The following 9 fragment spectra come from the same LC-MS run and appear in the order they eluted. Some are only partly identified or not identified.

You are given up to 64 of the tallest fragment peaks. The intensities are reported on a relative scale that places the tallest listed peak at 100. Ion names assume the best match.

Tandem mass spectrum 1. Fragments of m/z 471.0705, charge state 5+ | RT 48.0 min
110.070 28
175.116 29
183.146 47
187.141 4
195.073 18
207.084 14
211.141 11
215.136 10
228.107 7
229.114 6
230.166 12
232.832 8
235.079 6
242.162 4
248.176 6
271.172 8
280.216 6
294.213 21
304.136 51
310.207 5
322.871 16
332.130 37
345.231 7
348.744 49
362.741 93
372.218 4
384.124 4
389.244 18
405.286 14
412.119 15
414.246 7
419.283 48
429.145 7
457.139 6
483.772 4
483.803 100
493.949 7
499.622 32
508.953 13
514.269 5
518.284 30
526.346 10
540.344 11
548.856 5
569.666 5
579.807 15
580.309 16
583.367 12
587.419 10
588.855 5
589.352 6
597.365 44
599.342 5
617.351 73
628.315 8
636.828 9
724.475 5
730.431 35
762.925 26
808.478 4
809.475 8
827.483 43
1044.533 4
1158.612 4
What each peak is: y1 +R 175.116; y3 +TL 389.244; y4 +E 518.284; y5 +V 617.351; y6 +I 730.431; y7 +P 827.483; y7++ 414.246; y10 +PD[-18.0106]H 1158.612; y10++ 579.807; y11++ +N 636.828; b1 +[+229.1629]-K[+229.1629] 587.419; b1++ 294.213; b2 +H 724.475; b2++ 362.741; b2+++ 242.162; b3++ +L 419.283; b4++ +E 483.803; b4+++ 322.871; b5++ +I 540.344; b6++ +N 597.365; b9++ +PD[-18.0106]H 762.925; b9+++ 508.953; y2-NH3 271.172; y3-NH3 372.218; y5-H2O 599.342; y7-H2O 809.475; y9-NH3 1044.533; y11-NH3++ 628.315; b6-NH3++ 588.855; int(PI-CO) 183.146; int(TL-CO) 187.141; int(PD[-18.0106]) 195.073; int(D[-18.0106]H-CO) 207.084; int(PI) 211.141; int(TL) 215.136; int(VE) 229.114; int(D[-18.0106]H) 235.079; int(PIV) 310.207; int(PD[-18.0106]H) 332.130; imm H 110.070; whole tag 230.166; y10++ iso1 580.309; b6-NH3++ iso1 589.352
Assignment: [+229.1629]-K[+229.1629]HLEINPD[-18.0106]HPIVETLR
Confidence: fairly high
Theoretical neutral mass: 2350.3527 Da
Matched intensity: 78%
From protein: Heat shock protein HSP 90-beta (Hsp90ab1, P11499)
Protein positions: 624-639

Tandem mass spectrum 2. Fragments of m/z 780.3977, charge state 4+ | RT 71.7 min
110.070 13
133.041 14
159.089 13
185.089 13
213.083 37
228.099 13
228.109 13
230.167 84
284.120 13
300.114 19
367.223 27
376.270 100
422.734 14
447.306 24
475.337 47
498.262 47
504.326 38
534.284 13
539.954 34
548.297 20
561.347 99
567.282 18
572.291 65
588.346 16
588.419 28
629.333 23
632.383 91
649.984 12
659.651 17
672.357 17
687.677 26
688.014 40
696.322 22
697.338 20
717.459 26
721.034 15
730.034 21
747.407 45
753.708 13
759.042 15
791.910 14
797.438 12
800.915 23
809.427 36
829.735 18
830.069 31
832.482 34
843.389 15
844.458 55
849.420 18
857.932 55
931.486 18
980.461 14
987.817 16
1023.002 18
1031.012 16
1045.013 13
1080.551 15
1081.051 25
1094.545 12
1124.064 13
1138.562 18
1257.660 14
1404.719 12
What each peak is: y1 +K[+229.1629] 376.270; y2 +A 447.306; y3 +G 504.326; y4 +G 561.347; y5 +A 632.383; y6 +D 747.407; y7 +P 844.458; y7++ 422.734; y8 +S 931.486; y12 1404.719; b8 1257.660; b8++ 629.333; b10++ +WR[+0.9840] 800.915; b11++ +N 857.932; b11+++ 572.291; b14++ +C[+57.0215]TI 1045.013; b15++ +V 1094.545; b15+++ 730.034; b16+++ +S 759.042; b18+++ +PD 829.735; b4-NH3 797.438; b10-H2O++ 791.910; b11-NH3++ 849.420; int(SP) 185.089; int(PD) 213.083; int(PDA) 284.120; int(SPD) 300.114; imm C(cam) 133.041; imm W 159.089; whole tag 230.167; b18+++ iso1 830.069
Assignment: [+229.1629]-WIRENISEWR[+0.9840]NC[+57.0215]TIVSPDAGGAK[+229.1629]
Confidence: medium
Alternative assignments: [+229.1629]-WIRENISEWRN[+0.9840]C[+57.0215]TIVSPDAGGAK[+229.1629] [very low]

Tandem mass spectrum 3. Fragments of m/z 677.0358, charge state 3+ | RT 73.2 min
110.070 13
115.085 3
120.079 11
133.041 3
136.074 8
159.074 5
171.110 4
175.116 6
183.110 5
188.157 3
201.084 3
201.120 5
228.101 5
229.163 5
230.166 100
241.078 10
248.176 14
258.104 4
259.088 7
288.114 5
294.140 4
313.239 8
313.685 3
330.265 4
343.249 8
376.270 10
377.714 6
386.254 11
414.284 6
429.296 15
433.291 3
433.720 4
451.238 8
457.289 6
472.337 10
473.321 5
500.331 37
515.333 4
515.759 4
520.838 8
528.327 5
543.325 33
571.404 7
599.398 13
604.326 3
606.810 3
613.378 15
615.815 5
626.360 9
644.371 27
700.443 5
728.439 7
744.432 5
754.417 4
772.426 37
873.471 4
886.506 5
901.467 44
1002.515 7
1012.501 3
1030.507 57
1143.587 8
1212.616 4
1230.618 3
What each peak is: -
Assignment: unidentified

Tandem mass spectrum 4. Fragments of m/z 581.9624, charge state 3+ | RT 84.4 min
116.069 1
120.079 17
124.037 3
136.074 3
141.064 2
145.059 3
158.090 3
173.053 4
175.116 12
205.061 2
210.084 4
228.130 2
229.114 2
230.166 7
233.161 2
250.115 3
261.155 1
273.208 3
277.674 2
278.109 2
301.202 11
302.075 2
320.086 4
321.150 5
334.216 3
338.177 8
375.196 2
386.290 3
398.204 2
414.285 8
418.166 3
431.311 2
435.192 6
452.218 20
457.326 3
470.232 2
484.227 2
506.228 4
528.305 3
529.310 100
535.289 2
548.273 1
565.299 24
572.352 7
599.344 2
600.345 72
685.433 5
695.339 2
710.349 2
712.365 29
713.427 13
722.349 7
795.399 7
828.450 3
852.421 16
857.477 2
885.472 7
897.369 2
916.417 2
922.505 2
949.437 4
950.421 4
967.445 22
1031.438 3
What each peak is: y1 +R 175.116; y2 +Y 338.177; y3 +N 452.218; y4 +L 565.299; y5 +F 712.365; y7 +GM[+15.9949] 916.417; y8 +N[+0.9840] 1031.438; b1 +[+229.1629]-A 301.202; b2 +I 414.285; b3 +D 529.310; b4 +A 600.345; b5 +L 713.427; b6 +N[+0.9840] 828.450; b7 +G 885.472; y1-NH3 158.090; y2-NH3 321.150; y3-NH3 435.192; y4-NH3 548.273; y5-NH3 695.339; y6-CH4SO 795.399; y7-CH4SO 852.421; y8-CH4SO 967.445; a1 273.208; a2 386.290; a4 572.352; a5 685.433; a7 857.477; int(N[+0.9840]G-CO) 145.059; int(N[+0.9840]G) 173.053; int(GM[+15.9949]) 205.061; int(LN) 228.130; int(ID) 229.114; int(FL-CO) 233.161; int(NY-CO) 250.115; int(FL) 261.155; int(NY) 278.109; int(N[+0.9840]GM[+15.9949]) 320.086; int(FLN) 375.196; imm F 120.079; imm Y 136.074; whole tag 230.166
Assignment: [+229.1629]-AIDALN[+0.9840]GM[+15.9949]FLNYR
Confidence: high
Theoretical neutral mass: 1742.8864 Da
Matched intensity: 88%
From protein: Poly(A) binding protein, cytoplasmic 1-like 2A (Pabpc1l2a, A0ABA7IW68)
Protein positions: 174-186

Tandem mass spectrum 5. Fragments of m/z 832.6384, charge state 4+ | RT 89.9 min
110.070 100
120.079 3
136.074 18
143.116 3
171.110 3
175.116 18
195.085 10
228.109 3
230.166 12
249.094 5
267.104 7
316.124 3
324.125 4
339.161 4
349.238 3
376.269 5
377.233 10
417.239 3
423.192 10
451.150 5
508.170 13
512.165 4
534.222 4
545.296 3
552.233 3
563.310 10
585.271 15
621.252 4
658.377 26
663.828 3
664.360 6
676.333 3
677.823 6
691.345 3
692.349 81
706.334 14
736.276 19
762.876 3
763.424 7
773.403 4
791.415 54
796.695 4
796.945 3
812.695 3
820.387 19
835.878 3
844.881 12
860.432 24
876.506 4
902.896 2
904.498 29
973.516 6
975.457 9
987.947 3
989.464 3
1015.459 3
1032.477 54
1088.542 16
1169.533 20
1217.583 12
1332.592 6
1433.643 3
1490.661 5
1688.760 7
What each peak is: y1 +R 175.116; y3 +LE 417.239; y4 +Q 545.296; y5 +L 658.377; y6 +D 773.403; y7 +S 860.432; y8 +D 975.457; y9 +G 1032.477; y10 +H 1169.533; y10++ 585.271; y11 +Y 1332.592; y12 +T 1433.643; y13 +G 1490.661; y15 +PT 1688.760; y15++ 844.881; b1 +[+229.1629]-F 377.233; b2 +W 563.310; b3 +E 692.349; b4 +V 791.415; b5 +I 904.498; b6 +S[-18.0106] 973.516; b7 +D 1088.542; b8 +E 1217.583; b9++ +H 677.823; b10++ +G 706.334; b11++ +I 762.876; b12++ +D 820.387; y9-NH3 1015.459; y15-H2O++ 835.878; b16-H2O++ 989.464; a1 349.238; a3 664.360; a4 763.424; a5 876.506; int(GI-CO) 143.116; int(GI) 171.110; int(HG) 195.085; int(EH-H2O) 249.094; int(EH) 267.104; int(WE) 316.124; int(EHG) 324.125; int(HGID) 423.192; int(S[-18.0106]DEH) 451.150; imm H 110.070; imm F 120.079; imm Y 136.074; whole tag 230.166
Assignment: [+229.1629]-FWEVIS[-18.0106]DEHGIDPTGTYHGDSDLQLER
Confidence: medium
Alternative assignments: [+229.1629]-FWEVISD[-18.0106]EHGIDPTGTYHGDSDLQLER [very low]

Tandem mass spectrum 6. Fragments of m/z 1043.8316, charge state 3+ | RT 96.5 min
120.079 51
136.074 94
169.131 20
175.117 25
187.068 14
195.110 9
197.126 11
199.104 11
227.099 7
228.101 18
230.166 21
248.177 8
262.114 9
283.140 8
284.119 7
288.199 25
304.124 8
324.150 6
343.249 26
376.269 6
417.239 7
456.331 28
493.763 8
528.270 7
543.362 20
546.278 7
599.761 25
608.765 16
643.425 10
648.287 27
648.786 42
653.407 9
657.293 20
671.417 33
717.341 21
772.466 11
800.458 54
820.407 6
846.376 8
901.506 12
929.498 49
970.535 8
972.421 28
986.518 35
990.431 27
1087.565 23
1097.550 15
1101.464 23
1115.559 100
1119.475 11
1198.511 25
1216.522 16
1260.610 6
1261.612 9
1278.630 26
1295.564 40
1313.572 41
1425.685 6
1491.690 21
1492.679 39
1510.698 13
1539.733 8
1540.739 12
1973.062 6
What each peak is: -
Assignment: unassigned

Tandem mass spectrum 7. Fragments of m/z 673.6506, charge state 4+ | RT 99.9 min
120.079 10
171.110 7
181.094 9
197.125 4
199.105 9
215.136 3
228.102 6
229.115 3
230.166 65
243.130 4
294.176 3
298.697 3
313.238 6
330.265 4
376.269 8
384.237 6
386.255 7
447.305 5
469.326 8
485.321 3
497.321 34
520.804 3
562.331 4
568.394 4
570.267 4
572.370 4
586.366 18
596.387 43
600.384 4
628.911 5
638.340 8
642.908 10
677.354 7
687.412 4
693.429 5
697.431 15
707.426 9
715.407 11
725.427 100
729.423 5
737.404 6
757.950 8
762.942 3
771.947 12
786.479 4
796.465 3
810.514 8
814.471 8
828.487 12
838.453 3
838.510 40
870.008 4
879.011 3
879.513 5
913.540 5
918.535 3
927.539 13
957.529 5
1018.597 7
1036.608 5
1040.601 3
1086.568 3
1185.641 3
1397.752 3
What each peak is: y1 +K[+229.1629] 376.269; y3 +E[-18.0106]V 586.366; y4 +E 715.407; y5 +V 814.471; y7++ +LK[+229.1629] 642.908; y8++ +E 707.426; y9++ +E 771.947; y10++ +L 828.487; y11++ +T 879.011; y12++ +P 927.539; b2 +[+229.1629]-PG 384.237; b3 +I 497.321; b4 +V 596.387; b5 +E 725.427; b6 +L 838.510; b8 +PT 1036.608; y5-H2O 796.465; y9-H2O++ 762.942; y11-H2O++ 870.008; y12-H2O++ 918.535; b8-H2O 1018.597; a3 469.326; a4 568.394; a5 697.431; a6 810.514; int(GI) 171.110; int(PT-H2O) 181.094; int(TL-H2O) 197.125; int(PT) 199.105; int(TL) 215.136; int(VE) 229.115; int(EL) 243.130; int(PTLEE) 570.267; int(ELK[+229.1629]) 600.384; int(EELK[+229.1629]) 729.423; whole tag 230.166; y11++ iso1 879.513
Assignment: [+229.1629]-PGIVELPTLEELK[+229.1629]VEE[-18.0106]VK[+229.1629]
Confidence: medium
Alternative assignments: [+229.1629]-PGIVELPTLEELK[+229.1629]VE[-18.0106]EVK[+229.1629] [very low]
From protein: NADH dehydrogenase [ubiquinone] 1 alpha subcomplex subunit 8 (Ndufa8, Q9DCJ5)
Protein positions: 2-19

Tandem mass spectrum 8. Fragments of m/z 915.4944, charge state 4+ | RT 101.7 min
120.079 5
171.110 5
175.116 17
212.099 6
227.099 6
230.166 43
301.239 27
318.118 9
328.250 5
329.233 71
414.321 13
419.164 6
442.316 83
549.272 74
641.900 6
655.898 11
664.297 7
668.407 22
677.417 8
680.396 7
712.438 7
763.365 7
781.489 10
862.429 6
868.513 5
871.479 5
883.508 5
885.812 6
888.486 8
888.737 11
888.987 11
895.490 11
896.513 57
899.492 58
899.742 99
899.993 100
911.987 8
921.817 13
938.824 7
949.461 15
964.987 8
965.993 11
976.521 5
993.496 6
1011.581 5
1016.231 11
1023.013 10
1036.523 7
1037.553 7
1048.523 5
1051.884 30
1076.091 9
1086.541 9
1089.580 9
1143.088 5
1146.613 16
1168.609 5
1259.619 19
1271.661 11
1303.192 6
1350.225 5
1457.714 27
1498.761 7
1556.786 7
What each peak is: y1 +R 175.116; y4 +LTC[+57.0215] 549.272; y5 +D 664.297; y6 +V 763.365; y7 +V 862.429; y8 +S 949.461; y9 +V 1048.523; y11 +PN 1259.619; y13 +PT 1457.714; y14 +V 1556.786; y17++ +AFR 965.993; y23+++ 921.817; b1 +[+229.1629]-V 329.233; b2 +I 442.316; b4 +PE 668.407; b5 +L 781.489; b6 +N[+0.9840] 896.513; b8++ +GK[+229.1629] 655.898; b9++ +L 712.438; y2-NH3 318.118; y3-NH3 419.164; a1 301.239; a2 414.321; precursor-CH4SO++++ 899.492; int(PN) 212.099; int(PE) 227.099; imm F 120.079; whole tag 230.166; precursor-CH4SO++++ iso1 899.742; precursor-CH4SO++++ iso2 899.993
Assignment: [+229.1629]-VIPELN[+0.9840]GK[+229.1629]LTGM[+15.9949]AFRVPTPNVSVVDLTC[+57.0215]R
Confidence: high
Theoretical neutral mass: 3657.9992 Da
Matched intensity: 75%

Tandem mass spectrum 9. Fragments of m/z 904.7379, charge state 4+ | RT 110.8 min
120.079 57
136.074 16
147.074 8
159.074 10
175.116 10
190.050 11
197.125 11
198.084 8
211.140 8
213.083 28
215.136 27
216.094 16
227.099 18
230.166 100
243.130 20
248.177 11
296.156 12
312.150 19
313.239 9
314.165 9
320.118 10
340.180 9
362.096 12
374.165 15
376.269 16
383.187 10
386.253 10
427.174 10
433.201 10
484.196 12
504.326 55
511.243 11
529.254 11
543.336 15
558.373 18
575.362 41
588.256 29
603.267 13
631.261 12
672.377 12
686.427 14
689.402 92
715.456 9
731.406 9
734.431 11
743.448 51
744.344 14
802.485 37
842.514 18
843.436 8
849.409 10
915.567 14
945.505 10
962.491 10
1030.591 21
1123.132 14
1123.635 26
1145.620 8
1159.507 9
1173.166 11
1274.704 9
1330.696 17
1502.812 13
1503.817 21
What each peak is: y1 +Q 147.074; y2 +K[+229.1629] 504.326; y3 +A 575.362; y4 +N 689.402; y5 +I 802.485; y6 +I 915.567; y7 +D 1030.591; y11 1502.812; y17++ 1123.132; b2 +EL 243.130; b3 +A 314.165; b5 +SQ 529.254; b11 1159.507; y4-NH3 672.377; b3-H2O 296.156; b4-H2O 383.187; b5-H2O 511.243; a2 215.136; int(GAS-H2O) 198.084; int(GAS) 216.094; int(PDV) 312.150; int(DGF) 320.118; int(PEF) 374.165; int(PDVD) 427.174; int(DGFL) 433.201; int(PDVDG) 484.196; int(NAK[+229.1629]) 543.336; int(SLK[+229.1629]) 558.373; int(PEFVD) 588.256; int(PDVDGF) 631.261; imm F 120.079; whole tag 230.166; y17++ iso1 1123.635; y11 iso1 1503.817
Assignment: ELASQPDVDGFLVGGASLK[+229.1629]PEFVDIINAK[+229.1629]Q
Confidence: fairly high
Theoretical neutral mass: 3614.9602 Da
Matched intensity: 66%
From protein: Triosephosphate isomerase (Tpi1, P17751)
Protein positions: 220-249

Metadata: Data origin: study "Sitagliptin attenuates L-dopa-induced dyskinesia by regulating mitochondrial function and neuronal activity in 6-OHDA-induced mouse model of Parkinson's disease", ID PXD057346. Taxon: Mus musculus. Sample conditions: run type: fraction series; material: striatum; mixed conditions: vehicle + L-dopa and sitagliptin + L-dopa; fraction: fraction 05. The proteins underwent trypsin digestion. Acquisition details: instrument Orbitrap Exploris 240, fragmentation HCD.